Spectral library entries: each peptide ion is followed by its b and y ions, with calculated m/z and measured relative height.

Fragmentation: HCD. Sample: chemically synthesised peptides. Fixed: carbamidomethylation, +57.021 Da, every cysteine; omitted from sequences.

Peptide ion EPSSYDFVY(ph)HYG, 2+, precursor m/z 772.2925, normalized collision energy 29
227.103	3	b2
239.103	8	y2
376.162	45	y3
615.729	10	y9^2
619.191	70	y4
659.245	11	y10^2
707.771	23	y11^2
718.260	47	y5
865.328	57	y6
980.355	100	y7
1143.418	54	y8
1230.450	30	y9
1317.482	39	y10

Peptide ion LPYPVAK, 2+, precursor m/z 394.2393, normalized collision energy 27
147.113	5	y1
207.639	1	y4^2
211.144	7	b2
218.150	8	y2
289.171	2	y5^2
317.218	2	y3
337.697	100	y6^2
374.207	1	b3
414.271	65	y4
577.334	28	y5
674.387	52	y6

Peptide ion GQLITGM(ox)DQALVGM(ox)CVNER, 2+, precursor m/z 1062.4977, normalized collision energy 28
175.119	5	y1
186.087	35	b2
299.171	80	b3
412.255	5	b4
418.204	20	y3
513.303	5	b5
677.304	15	y5
824.339	15	y6
856.874	5	y15^2
881.360	100	y7
980.429	50	y8
1031.483	5	b10
1093.513	30	y9
1164.550	20	y10
1243.635	5	b12
1407.635	15	y12
1611.692	15	y14
1712.740	20	y15

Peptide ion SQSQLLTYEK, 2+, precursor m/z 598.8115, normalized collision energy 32
147.113	19	y1
216.098	100	b2
276.155	13	y2
303.130	11	b3
431.188	3	b4
439.219	28	y3
540.266	50	y4
544.273	4	b5
653.350	40	y5
657.357	1	b6
766.435	32	y6
894.493	13	y7
981.525	94	y8